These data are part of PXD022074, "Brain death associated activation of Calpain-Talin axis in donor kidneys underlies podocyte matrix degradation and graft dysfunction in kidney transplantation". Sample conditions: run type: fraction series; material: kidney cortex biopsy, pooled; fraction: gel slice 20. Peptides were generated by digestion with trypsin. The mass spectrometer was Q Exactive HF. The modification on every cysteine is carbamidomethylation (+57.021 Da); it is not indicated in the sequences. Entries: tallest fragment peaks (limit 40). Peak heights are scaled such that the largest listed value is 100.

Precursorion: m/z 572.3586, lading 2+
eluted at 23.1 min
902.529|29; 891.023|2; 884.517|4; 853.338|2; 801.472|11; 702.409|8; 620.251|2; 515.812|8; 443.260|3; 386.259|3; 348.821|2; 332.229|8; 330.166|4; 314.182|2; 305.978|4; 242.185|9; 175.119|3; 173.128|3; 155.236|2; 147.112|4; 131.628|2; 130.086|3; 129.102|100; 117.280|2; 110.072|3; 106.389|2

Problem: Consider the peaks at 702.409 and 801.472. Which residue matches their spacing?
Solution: Observed difference: 99.063. Matching residue: valine (V). Residue mass: 99.068.

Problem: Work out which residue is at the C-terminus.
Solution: Lysine, K.

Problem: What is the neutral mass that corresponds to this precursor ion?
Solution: Multiplying (m/z − 1.00728) by 2 gives a neutral mass of 1142.703 Da.

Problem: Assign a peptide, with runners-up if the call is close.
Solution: IKTVELQGKK
How sure: 0.99

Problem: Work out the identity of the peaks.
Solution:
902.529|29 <y8>; 891.023|2 <?>; 884.517|4 <y8-H2O>; 853.338|2 <?>; 801.472|11 <y7>; 702.409|8 <y6>; 620.251|2 <?>; 515.812|8 <y9^2>; 443.260|3 <y4-NH3>; 386.259|3 <?>; 348.821|2 <?>; 332.229|8 <y3>; 330.166|4 <TVE internal>; 314.182|2 <QGK internal>; 305.978|4 <?>; 242.185|9 <b2>; 175.119|3 <?>; 173.128|3 <?>; 155.236|2 <?>; 147.112|4 <y1>; 131.628|2 <?>; 130.086|3 <y1-NH3>; 129.102|100 <y1-H2O>; 117.280|2 <?>; 110.072|3 <?>; 106.389|2 <?>

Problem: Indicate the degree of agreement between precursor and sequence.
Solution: Error +0.3 ppm vs. calculated m/z 572.3584.

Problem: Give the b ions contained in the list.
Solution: b2.

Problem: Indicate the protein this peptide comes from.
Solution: Ras-related protein Rab-10 (RAB10, P61026), residues 48 to 57.

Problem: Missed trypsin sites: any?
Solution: 2 altogether: after K2 and K9.